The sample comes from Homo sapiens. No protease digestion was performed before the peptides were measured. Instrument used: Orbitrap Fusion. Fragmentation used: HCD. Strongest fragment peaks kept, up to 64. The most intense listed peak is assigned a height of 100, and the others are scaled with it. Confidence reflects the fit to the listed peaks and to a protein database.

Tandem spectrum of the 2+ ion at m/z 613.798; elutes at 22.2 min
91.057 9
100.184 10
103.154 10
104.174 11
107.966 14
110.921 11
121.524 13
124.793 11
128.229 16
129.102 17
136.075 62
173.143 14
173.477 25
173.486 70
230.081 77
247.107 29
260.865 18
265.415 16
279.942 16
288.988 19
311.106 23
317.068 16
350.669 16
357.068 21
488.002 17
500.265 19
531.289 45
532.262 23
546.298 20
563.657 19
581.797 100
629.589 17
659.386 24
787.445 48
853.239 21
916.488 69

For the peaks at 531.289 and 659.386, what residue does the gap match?
Here the gap is 128.097, a match for lysine (K) with its residue mass of 128.095.

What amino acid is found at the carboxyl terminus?
L/I (leucine or isoleucine).

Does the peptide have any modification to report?
Yes, namely oxidation on M2.

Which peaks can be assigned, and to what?
136.075 [immonium Y], 247.107 [b2-CH4SO], 311.106 [b2], 500.265 [y8-CH4SO++], 531.289 [y4], 532.262 [y8++], 581.797 [p-CH4SO++], 659.386 [y5], 787.445 [y6], 916.488 [y7]

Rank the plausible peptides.
- YM[Oxidation]EQKNERL, 99%

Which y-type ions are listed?
y4, y5, y6, y7 and y8.

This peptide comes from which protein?
Eukaryotic translation initiation factor 3 subunit B (EIF3B, P55884), residues 768 to 776.